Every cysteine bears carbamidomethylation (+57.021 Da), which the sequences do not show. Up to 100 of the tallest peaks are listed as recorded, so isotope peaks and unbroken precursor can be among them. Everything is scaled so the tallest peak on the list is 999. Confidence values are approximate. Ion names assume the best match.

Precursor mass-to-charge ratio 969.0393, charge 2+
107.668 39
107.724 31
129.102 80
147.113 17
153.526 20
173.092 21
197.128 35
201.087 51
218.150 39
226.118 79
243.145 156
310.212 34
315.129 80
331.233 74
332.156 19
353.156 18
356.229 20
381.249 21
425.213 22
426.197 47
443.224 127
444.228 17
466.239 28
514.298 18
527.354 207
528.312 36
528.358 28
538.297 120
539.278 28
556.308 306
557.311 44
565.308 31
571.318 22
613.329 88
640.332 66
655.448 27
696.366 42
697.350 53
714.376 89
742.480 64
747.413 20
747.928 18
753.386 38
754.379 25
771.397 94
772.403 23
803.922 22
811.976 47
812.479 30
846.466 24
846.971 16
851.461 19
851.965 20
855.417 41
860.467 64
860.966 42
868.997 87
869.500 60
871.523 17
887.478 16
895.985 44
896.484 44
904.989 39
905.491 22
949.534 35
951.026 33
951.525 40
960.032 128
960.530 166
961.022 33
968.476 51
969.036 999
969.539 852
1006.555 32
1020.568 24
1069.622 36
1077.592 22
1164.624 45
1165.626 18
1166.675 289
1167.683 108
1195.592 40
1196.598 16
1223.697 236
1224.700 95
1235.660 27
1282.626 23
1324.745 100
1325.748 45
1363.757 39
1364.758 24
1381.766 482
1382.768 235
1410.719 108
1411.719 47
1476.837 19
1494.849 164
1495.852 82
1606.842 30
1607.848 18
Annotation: 129.102 y1-H2O, 147.113 y1, 173.092 a2, 197.128 int PV, 201.087 b2, 218.150 y2, 243.145 int NK, 310.212 int PVI, 315.129 b3, 331.233 y3, 356.229 int NKI, 381.249 int PVIA, 425.213 b4-H2O, 426.197 b4-NH3, 443.224 b4, 444.228 b4 isotope, 527.354 y5, 528.312 a5, 528.358 y5 isotope, 538.297 b5-H2O, 539.278 b5-NH3, 556.308 b5, 557.311 b5 isotope, 613.329 b6, 640.332 int PPTESK, 655.448 y6, 696.366 b7-H2O, 697.350 b7-NH3, 714.376 b7, 742.480 y7, 747.928 y15++, 753.386 b8-H2O, 771.397 b8, 772.403 b8 isotope, 803.922 b16++, 811.976 y16++, 812.479 y16++ isotope, 851.461 b17-H2O++, 851.965 b17-H2O++ isotope, 860.467 b17++, 860.966 b17++ isotope, 868.997 y17++, 869.500 y17++ isotope, 871.523 y8, 895.985 b18++, 896.484 b18++ isotope, 960.032 p-H2O++, 960.530 p-NH3++, 969.036 p++, 969.539 p++ isotope, 1069.622 y10, 1166.675 y11, 1167.683 y11 isotope, 1195.592 b12, 1196.598 b12 isotope, 1223.697 y12, 1224.700 y12 isotope, 1282.626 b13, 1324.745 y13, 1325.748 y13 isotope, 1363.757 y14-H2O, 1364.758 y14-H2O isotope, 1381.766 y14, 1382.768 y14 isotope, 1410.719 b14, 1411.719 b14 isotope, 1476.837 y15-H2O, 1494.849 y15, 1495.852 y15 isotope, 1606.842 b16, 1607.848 b16 isotope
ID: AENKIGTGPPTESKPVIAK, 0.99
Chemical formula: C85H145N23O28 | Error: +0.6 ppm | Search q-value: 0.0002 | Source protein: Titin (TTN, Q8WZ42) | Protein positions: 19299-19317 | Taxon: Homo sapiens | Neutral mass: 1936.064 Da | Residues the ladder does not order: A1-E2, P10-T11, P15-V16

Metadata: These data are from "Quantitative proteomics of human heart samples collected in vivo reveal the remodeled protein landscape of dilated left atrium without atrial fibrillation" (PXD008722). The sample was prepared from Homo sapiens. Conditions of this sample: material: right atrium biopsy; clinical group: mitral valve regurgitation; fraction: 3. Cleaved with trypsin. Mass spectrometer Q Exactive, fragmentation HCD.